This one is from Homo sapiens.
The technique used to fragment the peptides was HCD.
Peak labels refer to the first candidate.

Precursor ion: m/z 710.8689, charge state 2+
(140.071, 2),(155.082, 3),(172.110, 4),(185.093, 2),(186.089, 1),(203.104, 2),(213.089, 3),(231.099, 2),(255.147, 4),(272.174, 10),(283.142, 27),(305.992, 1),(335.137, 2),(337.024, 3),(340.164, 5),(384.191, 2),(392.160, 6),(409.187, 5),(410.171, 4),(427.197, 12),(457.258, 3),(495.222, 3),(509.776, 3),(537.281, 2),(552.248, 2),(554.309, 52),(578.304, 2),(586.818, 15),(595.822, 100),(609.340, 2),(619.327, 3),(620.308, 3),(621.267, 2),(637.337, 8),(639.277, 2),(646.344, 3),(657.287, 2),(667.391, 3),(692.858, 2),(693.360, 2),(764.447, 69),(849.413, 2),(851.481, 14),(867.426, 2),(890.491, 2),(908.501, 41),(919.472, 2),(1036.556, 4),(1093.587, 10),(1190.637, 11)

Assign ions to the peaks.
272.17 y2 | 457.26 y4 | 554.31 y5 | 667.39 y6 | 764.45 y7 | 851.48 y8 | 908.50 y9 | 1036.56 y10 | 1093.59 y11 | 1190.64 y12 | 595.82 y12^2+ | 646.34 y13^2+ | 231.10 b2 | 657.29 b7 | 867.43 b9 | 255.15 y2-NH3 | 537.28 y5-NH3 | 890.49 y9-H2O | 509.78 y10-H2O^2+ | 586.82 y12-H2O^2+ | 637.34 y13-H2O^2+ | 213.09 b2-H2O | 495.22 b5-H2O | 552.25 b6-H2O | 639.28 b7-H2O | 849.41 b9-H2O | 203.10 a2 | 155.08 PG internal | 185.09 SP internal | 186.09 GQ internal | 283.14 PGQ internal | 340.16 PGQG internal | 384.19 TPGQ internal | 427.20 PGQGS internal

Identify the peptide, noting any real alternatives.
  Q[Deamidated]TPGQGSPLPGQPR - 0.99

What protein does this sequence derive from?
CHD1 helical C-terminal domain containing protein 1 (CHCT1, Q86WR6), residues 188 to 201.

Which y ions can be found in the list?
y2, y4, y5, y6, y7, y8, y9, y10, y11, y12 and y13.

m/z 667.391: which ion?
What appears at m/z 667.391 is y6, namely the last 6 residues (LPGQPR), charge 1+.

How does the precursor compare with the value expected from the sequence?
The calculated m/z comes out at 710.8626, for an error of +8.9 ppm.